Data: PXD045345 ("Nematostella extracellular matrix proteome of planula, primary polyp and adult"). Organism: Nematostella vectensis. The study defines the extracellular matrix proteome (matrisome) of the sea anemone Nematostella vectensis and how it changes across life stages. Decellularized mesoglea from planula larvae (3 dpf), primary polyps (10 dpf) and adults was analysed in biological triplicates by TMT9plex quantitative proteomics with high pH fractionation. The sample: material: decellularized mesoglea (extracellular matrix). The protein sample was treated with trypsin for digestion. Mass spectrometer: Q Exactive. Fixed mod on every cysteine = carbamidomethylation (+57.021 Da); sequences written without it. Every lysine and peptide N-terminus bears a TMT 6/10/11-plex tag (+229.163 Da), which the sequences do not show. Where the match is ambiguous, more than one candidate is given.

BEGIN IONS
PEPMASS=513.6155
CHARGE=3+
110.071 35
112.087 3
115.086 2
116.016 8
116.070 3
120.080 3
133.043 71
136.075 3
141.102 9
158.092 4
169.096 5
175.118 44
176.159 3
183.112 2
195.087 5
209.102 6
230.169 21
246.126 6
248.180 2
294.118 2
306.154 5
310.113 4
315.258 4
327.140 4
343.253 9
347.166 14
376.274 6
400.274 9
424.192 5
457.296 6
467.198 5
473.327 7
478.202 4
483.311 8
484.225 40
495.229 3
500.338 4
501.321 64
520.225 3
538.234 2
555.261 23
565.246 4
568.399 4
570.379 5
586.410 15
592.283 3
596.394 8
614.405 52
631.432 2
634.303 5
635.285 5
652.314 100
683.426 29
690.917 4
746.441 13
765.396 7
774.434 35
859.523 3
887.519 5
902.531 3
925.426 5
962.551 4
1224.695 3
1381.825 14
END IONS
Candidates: {"IGTICLPAHGDR": "firm, 99%"}
Backbone bonds with an ion: 10 of 11 | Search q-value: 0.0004 | Protein match: Peptidase S1 domain-containing protein (NEMVEDRAFT_v1g199428, A7RMT5) | Location: 135-146 | Taxon: Nematostella vectensis | Precursor neutral mass: 1537.825 Da
Peak assignments: 175.118 (y1) | 347.166 (y3) | 484.225 (y4) | 555.261 (y5) | 652.314 (y6) | 765.396 (y7) | 925.426 (y8) | 343.253 (b1) | 400.274 (b2) | 501.321 (b3) | 614.405 (b4) | 774.434 (b5) | 887.519 (b6) | 158.092 (y1-NH3) | 467.198 (y4-NH3) | 538.234 (y5-NH3) | 634.303 (y6-H2O) | 635.285 (y6-NH3) | 483.311 (b3-H2O) | 596.394 (b4-H2O) | 315.258 (a1) | 473.327 (a3) | 586.410 (a4) | 746.441 (a5) | 859.523 (a6) | 141.102 (internal PA-CO) | 169.096 (internal PA) | 195.087 (internal HG) | 209.102 (internal AH) | 306.154 (internal PAH) | 310.113 (internal HGD) | 478.202 (internal PAHGD) | 110.071 (H immonium) | 112.087 (R-NH3 immonium) | 133.043 (C(cam) immonium) | 230.169 (intact tag)